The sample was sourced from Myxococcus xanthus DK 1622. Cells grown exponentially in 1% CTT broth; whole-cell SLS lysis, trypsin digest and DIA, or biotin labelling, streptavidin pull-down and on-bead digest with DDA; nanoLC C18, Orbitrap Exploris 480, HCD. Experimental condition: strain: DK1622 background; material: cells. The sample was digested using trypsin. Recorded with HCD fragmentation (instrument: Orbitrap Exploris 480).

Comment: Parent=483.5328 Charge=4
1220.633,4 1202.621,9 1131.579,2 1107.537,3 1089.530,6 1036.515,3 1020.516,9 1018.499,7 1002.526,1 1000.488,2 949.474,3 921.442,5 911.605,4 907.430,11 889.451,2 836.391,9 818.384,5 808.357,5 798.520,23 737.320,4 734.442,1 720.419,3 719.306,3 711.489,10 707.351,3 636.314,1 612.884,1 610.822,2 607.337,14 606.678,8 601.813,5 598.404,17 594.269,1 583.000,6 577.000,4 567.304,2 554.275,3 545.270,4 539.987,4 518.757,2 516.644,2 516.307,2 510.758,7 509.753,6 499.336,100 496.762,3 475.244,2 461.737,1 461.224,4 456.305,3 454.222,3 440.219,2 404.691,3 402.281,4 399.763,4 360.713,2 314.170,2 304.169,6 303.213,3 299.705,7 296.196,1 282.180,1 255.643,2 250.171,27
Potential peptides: {"LAEAGHQVDVLSLVPVKR": "99%"}
Mods: none
Intensity explained: 68%
Bond coverage: 13 of 17
Protein: succinate dehydrogenase (sdhA, Q1D6J1)
Precursor neutral mass: 1930.102 Da
Fragment annotation: [(303.213, "y2+"), (402.281, "y3+"), (499.336, "y4+"), (250.171, "y4++"), (598.404, "y5+"), (299.705, "y5++"), (711.489, "y6+"), (798.520, "y7+"), (399.763, "y7++"), (911.605, "y8+"), (456.305, "y8++"), (612.884, "y11++"), (516.307, "y14+++"), (539.987, "y15+++"), (583.000, "y16+++"), (606.678, "y17+++"), (314.170, "b3+"), (707.351, "b7+"), (921.442, "b9+"), (461.224, "b9++"), (1020.516, "b10+"), (510.758, "b10++"), (567.304, "b11++"), (1220.633, "b12+"), (610.822, "b12++"), (1202.621, "b12-H2O+"), (601.813, "b12-H2O++"), (296.196, "int. VPV"), (516.644, "y14+++ iso1")]